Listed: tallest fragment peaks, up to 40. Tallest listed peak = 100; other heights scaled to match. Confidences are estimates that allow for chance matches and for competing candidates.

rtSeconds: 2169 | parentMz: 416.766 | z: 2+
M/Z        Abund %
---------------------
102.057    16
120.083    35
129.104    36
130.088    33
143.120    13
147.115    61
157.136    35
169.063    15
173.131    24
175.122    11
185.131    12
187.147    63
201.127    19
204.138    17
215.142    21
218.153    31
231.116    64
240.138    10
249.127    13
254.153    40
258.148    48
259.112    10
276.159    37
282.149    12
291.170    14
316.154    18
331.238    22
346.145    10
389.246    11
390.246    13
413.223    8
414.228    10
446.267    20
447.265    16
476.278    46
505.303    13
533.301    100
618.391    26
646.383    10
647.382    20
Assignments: 147.115 -> y1 +K | 204.138 -> y2 +G | 505.303 -> y5 +TTV | 618.391 -> y6 +I | 215.142 -> b2 +TL | 129.104 -> y1-H2O | 130.088 -> y1-NH3 | 187.147 -> a2 | 240.138 -> int(TVG-H2O) | 258.148 -> int(TVG)
Assignment: TLITTVGK (0.98)
Modifications: none; Elemental formula: C37H69N9O12; Share of listed intensity explained: 32%; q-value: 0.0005; Source protein: DNA-directed RNA polymerase subunit beta' (rpoC, A0A2R7ZTM7); Residues: 557-564; Precursor neutral mass: 831.517 Da
Probable co-eluting peptide: EGISDLAK, charge 2, m/z 416.73; its peaks: 218.153 -> y2 | 331.238 -> y3 | 446.267 -> y4 | 533.301 -> y5 | 646.383 -> y6

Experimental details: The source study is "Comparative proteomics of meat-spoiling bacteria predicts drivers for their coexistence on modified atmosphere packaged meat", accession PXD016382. Recorded for this sample: material: bacterial cells; medium: meat simulation medium; time: exponential growth phase. Cleavage enzyme: trypsin. Acquisition details: instrument Q Exactive HF-X, fragmentation HCD.